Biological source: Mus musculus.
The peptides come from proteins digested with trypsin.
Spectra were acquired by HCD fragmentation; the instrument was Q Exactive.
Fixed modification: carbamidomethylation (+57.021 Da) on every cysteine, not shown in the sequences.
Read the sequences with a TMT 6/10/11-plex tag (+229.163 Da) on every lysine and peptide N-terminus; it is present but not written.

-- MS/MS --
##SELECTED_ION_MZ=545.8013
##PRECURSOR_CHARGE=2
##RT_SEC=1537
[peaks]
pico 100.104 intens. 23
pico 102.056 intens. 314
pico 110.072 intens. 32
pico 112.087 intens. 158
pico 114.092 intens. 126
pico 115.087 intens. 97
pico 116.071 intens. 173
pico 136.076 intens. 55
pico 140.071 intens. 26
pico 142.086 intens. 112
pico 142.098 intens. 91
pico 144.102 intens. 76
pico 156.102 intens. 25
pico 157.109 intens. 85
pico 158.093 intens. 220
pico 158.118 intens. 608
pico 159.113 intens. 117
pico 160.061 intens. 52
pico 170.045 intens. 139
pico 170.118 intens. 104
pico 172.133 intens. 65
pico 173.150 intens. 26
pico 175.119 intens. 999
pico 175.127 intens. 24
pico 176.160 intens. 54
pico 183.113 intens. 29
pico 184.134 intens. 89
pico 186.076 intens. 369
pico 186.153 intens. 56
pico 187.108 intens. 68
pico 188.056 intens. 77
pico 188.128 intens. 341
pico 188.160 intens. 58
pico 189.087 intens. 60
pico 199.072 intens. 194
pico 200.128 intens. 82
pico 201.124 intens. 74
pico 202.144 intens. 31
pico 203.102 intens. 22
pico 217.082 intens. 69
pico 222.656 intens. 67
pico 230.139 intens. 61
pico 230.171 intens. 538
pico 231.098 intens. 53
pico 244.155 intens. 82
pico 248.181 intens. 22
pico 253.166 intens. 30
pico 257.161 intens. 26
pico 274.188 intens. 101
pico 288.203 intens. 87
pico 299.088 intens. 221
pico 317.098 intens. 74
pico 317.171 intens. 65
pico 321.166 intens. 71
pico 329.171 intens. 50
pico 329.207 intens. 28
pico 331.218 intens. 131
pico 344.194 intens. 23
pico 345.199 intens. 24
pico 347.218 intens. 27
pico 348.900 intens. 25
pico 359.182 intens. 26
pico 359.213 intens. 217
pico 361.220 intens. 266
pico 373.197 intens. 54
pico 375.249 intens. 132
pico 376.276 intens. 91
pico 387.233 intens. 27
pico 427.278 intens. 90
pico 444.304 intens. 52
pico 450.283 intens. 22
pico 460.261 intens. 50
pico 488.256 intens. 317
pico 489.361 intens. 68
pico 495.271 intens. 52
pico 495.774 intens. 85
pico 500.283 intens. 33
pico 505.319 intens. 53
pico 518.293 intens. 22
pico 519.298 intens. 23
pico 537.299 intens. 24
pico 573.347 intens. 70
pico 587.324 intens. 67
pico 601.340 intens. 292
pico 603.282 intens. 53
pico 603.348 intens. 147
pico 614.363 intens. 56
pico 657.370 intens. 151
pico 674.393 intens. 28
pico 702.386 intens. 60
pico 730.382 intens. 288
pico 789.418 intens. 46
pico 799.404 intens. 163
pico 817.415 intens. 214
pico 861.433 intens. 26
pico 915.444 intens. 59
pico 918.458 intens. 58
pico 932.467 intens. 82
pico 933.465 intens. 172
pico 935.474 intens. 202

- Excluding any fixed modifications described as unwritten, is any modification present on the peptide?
  No modification to report.

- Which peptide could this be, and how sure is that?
  EELESVR (confidence 95%)

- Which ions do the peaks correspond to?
  175.119 y1
230.171 tag ion
488.256 b2
102.056 imm E
601.340 b3
730.382 b4
361.220 y3
158.093 y1-NH3
359.213 b1
817.415 b5
799.404 b5-H2O
112.087 imm R-NH3
603.348 y5
331.218 a1
274.188 y2
157.109 y1-H2O
573.347 a3
702.386 a4
460.261 a2
789.418 a5
257.161 y2-NH3
344.194 y3-NH3

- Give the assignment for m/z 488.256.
  m/z 488.256 is labelled b2, which refers to the first 2 residues (EE), charge 1+.